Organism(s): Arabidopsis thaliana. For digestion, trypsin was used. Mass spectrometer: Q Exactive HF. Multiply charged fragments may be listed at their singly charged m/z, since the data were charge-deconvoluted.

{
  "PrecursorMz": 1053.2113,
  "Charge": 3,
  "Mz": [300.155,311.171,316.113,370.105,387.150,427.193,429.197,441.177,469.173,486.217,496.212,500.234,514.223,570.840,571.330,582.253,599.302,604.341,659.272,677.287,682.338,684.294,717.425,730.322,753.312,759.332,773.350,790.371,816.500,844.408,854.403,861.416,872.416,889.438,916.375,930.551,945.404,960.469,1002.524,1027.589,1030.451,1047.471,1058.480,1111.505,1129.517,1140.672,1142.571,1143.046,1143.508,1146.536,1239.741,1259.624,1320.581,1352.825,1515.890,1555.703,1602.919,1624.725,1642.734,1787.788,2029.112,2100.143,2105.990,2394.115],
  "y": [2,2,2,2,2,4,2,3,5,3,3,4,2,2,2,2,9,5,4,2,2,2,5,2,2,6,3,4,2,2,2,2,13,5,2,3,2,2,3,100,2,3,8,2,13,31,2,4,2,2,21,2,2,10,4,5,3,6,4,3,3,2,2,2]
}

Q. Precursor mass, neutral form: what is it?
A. Mass (neutral) 3156.612 Da, computed as (m/z − 1.00728) × 3.

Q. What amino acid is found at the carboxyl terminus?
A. Residue: arginine (R).

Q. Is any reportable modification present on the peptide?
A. Yes, record carbamidomethylation on C7.

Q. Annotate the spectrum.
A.
* 300.155 = b3
* 311.171 = PNV internal
* 316.113 = ADE internal
* 387.150 = ADEA internal
* 427.193 = PSNQ internal
* 429.197 = b4
* 500.234 = b5
* 514.223 = PSNQS internal
* 570.840 = y11(2+)
* 599.302 = b6
* 604.341 = y6
* 677.287 = PSNQSY internal
* 717.425 = y7
* 759.332 = b7
* 816.500 = y8
* 854.403 = b8-18
* 872.416 = b8
* 1027.589 = y10
* 1058.480 = b10
* 1111.505 = b11-18
* 1129.517 = b11
* 1140.672 = y11
* 1239.741 = y12
* 1352.825 = y13
* 1515.890 = y14
* 1555.703 = b15
* 1602.919 = y15
* 1624.725 = b16-18
* 1642.734 = b16
* 1787.788 = b17-18
* 2029.112 = y19
* 2100.143 = y20

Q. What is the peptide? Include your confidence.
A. LADEAVC[Carbamidomethyl]IGEAPSNQSYLVIPNVLSAAISR
Reliability: 0.99

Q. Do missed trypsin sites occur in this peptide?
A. No missed sites.

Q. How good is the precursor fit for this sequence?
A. The m/z calculates to 1053.2114, so the error is -0.1 ppm.